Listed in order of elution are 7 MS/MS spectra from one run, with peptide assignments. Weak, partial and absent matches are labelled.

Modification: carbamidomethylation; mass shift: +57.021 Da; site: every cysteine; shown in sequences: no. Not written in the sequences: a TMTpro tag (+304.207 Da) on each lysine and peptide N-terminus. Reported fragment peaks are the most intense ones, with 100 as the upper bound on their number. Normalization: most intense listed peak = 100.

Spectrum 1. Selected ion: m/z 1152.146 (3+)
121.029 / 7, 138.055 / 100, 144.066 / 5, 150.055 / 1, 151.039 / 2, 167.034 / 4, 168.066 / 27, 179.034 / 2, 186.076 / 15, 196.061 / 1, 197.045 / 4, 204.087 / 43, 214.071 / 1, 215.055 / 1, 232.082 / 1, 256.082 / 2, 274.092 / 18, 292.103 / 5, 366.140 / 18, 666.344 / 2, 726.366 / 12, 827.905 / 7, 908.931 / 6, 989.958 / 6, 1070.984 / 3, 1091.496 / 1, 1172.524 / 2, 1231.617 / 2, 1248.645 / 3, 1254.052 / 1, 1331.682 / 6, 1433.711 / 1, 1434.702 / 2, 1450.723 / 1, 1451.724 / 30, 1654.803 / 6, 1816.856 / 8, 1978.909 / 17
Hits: unassigned

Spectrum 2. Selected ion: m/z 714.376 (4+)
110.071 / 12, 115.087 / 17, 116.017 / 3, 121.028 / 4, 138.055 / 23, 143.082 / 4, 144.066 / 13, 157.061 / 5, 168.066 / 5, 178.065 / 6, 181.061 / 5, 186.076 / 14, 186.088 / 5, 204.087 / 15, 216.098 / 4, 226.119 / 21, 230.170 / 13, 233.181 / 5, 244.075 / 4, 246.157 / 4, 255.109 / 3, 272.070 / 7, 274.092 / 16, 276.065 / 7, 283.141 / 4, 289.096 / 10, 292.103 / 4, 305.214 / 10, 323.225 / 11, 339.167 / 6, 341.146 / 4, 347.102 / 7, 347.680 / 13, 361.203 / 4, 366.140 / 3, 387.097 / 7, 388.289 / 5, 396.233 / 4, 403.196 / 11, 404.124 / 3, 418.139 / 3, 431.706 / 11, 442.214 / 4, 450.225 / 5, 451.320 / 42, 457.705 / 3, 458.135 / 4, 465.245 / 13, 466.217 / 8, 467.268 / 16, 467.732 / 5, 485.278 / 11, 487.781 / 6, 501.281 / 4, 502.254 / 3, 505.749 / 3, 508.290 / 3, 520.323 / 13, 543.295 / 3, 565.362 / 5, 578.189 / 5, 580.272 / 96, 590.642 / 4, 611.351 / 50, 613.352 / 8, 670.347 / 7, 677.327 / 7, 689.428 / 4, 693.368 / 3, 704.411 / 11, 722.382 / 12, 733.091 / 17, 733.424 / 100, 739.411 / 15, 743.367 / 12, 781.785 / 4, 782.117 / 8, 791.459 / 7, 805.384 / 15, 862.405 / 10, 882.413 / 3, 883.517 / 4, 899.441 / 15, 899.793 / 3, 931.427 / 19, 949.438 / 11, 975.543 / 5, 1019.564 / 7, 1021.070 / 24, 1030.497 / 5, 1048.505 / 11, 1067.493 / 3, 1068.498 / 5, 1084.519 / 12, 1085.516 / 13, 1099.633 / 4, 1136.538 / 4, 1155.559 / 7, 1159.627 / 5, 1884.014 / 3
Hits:
1. ASGSKPSPSPENK, carrying O-linked sugar of composition HexNAc1Hex1NeuAc1 (+656.228 Da) at an undetermined site (0.90)
Fragment matches: 138.055 -> HexNAc fragment | 144.066 -> HexNAc fragment | 168.066 -> HexNAc-2H2O | 186.076 -> HexNAc-H2O | 204.087 -> HexNAc | 274.092 -> NeuAc-H2O | 292.103 -> NeuAc | 305.214 -> intact tag | 341.146 -> internal-PEN | 366.140 -> HexHexNAc | 396.233 -> y4²⁺ | 451.320 -> y1 | 520.323 -> b5²⁺ | 565.362 -> y2 | 704.411 -> b9²⁺ | 733.424 -> Y0³⁺ | 791.459 -> y4 | 975.543 -> y6 | 1099.633 -> Y0²⁺ | 1159.627 -> y8

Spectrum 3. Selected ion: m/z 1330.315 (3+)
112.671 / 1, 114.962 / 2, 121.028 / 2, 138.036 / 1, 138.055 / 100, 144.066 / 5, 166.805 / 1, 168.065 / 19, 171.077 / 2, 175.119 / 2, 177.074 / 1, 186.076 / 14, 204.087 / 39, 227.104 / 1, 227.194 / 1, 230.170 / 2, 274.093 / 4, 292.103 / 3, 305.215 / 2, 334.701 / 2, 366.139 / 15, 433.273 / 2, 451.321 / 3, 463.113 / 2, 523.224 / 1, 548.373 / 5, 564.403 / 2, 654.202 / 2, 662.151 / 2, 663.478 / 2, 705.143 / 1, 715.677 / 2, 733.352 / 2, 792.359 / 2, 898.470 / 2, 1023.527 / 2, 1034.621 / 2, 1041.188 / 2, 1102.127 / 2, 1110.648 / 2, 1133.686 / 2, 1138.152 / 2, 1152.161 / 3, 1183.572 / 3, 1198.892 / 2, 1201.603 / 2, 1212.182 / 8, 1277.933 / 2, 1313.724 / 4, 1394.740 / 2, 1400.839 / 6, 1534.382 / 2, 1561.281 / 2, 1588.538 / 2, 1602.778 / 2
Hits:
1. ANTTQPGIVEGGQVLK with an N-glycan of about 1769 Da, composition not settled (0.90)
Fragment matches: 138.055 -> HexNAc fragment | 144.066 -> HexNAc fragment | 168.065 -> HexNAc-2H2O | 186.076 -> HexNAc-H2O | 204.087 -> HexNAc | 305.215 -> intact tag | 366.139 -> HexHexNAc | 451.321 -> y1 | 564.403 -> y2 | 663.478 -> y3 | 1034.621 -> y7 | 1110.648 -> Y0²⁺ | 1133.686 -> y8 | 1212.182 -> Y1²⁺ | 1313.724 -> Y2²⁺ | 1394.740 -> Y3²⁺ | 1400.839 -> y11

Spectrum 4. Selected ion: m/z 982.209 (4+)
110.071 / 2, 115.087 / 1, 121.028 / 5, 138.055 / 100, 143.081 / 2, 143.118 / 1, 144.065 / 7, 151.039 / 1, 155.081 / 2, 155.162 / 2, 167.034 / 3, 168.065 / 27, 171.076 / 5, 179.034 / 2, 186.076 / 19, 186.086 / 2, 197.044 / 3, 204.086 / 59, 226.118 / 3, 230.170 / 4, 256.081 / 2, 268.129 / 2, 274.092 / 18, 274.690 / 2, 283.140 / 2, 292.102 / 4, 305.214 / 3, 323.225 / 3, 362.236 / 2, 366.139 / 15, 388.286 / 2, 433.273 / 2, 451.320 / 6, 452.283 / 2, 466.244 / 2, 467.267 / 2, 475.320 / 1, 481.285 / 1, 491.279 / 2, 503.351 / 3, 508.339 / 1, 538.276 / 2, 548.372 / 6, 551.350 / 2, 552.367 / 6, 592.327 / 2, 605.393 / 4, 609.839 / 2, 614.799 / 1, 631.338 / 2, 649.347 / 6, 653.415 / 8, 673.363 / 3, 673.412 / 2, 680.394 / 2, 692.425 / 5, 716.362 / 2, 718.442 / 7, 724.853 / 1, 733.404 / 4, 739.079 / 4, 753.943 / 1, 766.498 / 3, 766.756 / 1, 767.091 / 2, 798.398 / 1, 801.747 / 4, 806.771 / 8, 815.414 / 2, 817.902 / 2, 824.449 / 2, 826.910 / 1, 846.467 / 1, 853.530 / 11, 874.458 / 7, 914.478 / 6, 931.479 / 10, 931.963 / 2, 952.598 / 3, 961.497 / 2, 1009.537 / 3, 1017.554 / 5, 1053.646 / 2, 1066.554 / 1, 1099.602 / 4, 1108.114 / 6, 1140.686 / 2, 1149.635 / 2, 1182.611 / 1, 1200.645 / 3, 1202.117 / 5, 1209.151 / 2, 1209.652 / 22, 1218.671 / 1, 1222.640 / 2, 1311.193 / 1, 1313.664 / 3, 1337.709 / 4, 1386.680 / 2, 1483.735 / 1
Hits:
1. FVEGSHN(+1710.60)STVSLTTK (0.90)
Fragment matches: 110.071 -> imm H | 138.055 -> HexNAc fragment | 144.065 -> HexNAc fragment | 168.065 -> HexNAc-2H2O | 186.076 -> HexNAc-H2O | 204.086 -> HexNAc | 274.092 -> NeuAc-H2O | 292.102 -> NeuAc | 305.214 -> intact tag | 366.139 -> HexHexNAc | 451.320 -> y1 | 452.283 -> b1 | 538.276 -> b7²⁺ | 551.350 -> b2 | 552.367 -> y2 | 653.415 -> y3 | 680.394 -> b3 | 716.362 -> b11-H2O²⁺ | 739.079 -> Y0³⁺ | 766.498 -> y4 | 806.771 -> Y1³⁺ | 824.449 -> b5 | 853.530 -> y5 | 952.598 -> y6 | 961.497 -> b6 | 1053.646 -> y7 | 1108.114 -> Y0²⁺ | 1140.686 -> y8 | 1209.652 -> Y1²⁺ | 1311.193 -> Y2²⁺

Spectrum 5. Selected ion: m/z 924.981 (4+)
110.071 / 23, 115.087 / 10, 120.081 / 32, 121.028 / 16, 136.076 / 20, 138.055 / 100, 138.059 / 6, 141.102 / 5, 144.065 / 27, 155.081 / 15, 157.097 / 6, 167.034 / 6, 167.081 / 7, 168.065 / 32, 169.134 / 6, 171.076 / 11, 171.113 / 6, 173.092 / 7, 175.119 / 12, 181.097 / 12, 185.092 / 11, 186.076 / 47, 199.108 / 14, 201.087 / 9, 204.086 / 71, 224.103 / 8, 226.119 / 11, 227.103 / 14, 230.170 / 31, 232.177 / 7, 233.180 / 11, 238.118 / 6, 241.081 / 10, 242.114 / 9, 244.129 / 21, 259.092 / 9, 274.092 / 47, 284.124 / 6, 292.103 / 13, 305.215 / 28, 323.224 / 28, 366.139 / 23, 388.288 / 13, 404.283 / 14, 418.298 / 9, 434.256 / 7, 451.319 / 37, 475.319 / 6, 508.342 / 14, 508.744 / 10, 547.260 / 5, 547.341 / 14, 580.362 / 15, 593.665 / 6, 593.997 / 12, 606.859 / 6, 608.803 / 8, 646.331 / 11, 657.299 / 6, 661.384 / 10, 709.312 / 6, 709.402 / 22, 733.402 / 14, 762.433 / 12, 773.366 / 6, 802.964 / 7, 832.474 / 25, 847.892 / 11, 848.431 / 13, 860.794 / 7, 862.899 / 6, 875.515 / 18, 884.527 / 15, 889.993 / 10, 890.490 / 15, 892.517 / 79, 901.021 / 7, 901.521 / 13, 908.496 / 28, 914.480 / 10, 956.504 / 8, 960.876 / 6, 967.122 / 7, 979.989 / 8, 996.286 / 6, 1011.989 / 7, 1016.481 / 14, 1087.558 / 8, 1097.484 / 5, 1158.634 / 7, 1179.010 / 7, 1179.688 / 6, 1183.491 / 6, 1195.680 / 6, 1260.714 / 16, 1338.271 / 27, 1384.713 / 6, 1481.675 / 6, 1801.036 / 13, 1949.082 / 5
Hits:
1. VQETLPVTYKPTSDGK with O-linked sugar of composition HexNAc2Hex2NeuAc1 (+1021.360 Da); the site is not settled (0.90)
Fragment matches: 136.076 -> imm Y | 138.055 -> HexNAc fragment | 144.065 -> HexNAc fragment | 168.065 -> HexNAc-2H2O | 171.113 -> internal-PT-CO | 181.097 -> internal-PT-H2O | 186.076 -> HexNAc-H2O | 199.108 -> internal-PT | 204.086 -> HexNAc | 274.092 -> NeuAc-H2O | 292.103 -> NeuAc | 305.215 -> intact tag | 366.139 -> HexHexNAc | 404.283 -> b1 | 451.319 -> y1 | 508.342 -> y2 | 661.384 -> b3 | 762.433 -> b4 | 802.964 -> y9²⁺ | 875.515 -> b5 | 884.527 -> b10²⁺ | 890.490 -> y6-H2O | 901.021 -> y11²⁺ | 901.521 -> y11²⁺ M+1 | 908.496 -> y6 | 1338.271 -> Y0²⁺ | 1801.036 -> y11

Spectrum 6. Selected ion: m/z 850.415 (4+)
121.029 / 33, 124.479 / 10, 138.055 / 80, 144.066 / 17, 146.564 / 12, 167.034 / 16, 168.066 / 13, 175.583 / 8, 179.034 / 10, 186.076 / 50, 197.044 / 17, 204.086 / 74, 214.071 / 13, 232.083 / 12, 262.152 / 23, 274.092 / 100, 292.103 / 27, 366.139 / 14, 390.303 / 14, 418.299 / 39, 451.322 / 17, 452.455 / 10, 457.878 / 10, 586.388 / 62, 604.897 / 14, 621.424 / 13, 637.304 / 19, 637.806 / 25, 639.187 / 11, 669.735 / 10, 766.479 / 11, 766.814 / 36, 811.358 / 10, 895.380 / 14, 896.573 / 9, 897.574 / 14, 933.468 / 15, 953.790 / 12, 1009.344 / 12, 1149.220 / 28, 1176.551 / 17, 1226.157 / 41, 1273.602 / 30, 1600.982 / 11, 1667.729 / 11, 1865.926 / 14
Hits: not identified

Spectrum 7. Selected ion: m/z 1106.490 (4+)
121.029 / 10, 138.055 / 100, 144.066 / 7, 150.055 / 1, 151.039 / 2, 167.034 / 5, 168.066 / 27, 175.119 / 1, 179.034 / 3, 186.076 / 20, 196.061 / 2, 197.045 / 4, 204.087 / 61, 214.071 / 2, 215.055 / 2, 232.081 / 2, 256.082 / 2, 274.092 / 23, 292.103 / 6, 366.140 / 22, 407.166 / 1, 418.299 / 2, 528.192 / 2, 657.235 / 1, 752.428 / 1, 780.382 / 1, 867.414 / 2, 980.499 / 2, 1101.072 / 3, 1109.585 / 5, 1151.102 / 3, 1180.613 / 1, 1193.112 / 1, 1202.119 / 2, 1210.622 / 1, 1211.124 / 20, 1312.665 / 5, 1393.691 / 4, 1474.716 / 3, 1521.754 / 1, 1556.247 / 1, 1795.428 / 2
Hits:
1. LGYNAN(+2204.77)TSILSFQAVCR (0.90)
Fragment matches: 138.055 -> HexNAc fragment | 144.066 -> HexNAc fragment | 168.066 -> HexNAc-2H2O | 175.119 -> y1 | 186.076 -> HexNAc-H2O | 204.087 -> HexNAc | 274.092 -> NeuAc-H2O | 292.103 -> NeuAc | 366.140 -> HexHexNAc | 418.299 -> b1 | 528.192 -> Hex2HexNAc | 657.235 -> HexHexNAcNeuAc | 752.428 -> b4 | 780.382 -> y6 | 867.414 -> y7 | 980.499 -> y8 | 1109.585 -> Y0²⁺ | 1180.613 -> y10 | 1211.124 -> Y1²⁺ | 1312.665 -> Y2²⁺ | 1393.691 -> Y3²⁺ | 1474.716 -> Y4²⁺

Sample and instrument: The sample comes from Homo sapiens. Glycoproteomic profiling of human aortic valve leaflets to study extracellular matrix and proteoglycan (hyalectan) remodeling in calcific aortic valve disease. Control valves from transplant donors were compared with noncalcified and calcified regions of diseased valves, multiplexed by TMTpro labelling with a pooled reference channel. Guanidine HCl extracts of valve leaflets; reduction, alkylation, trypsin/LysC digestion, C18 cleanup, TMTpro 16plex labelling, HILIC-Z glycopeptide enrichment into 16 fractions; nanoLC C18 on Orbitrap Ascend with HCD-alt-EThcD. The sample: material: aortic valve leaflet; extract: guanidine HCl extract, glycopeptide enriched (HILIC-Z); multiplexed groups: control valve, noncalcified and calcified regions of diseased valve, pooled reference. Digested with trypsin. Acquisition: HCD on Orbitrap Ascend.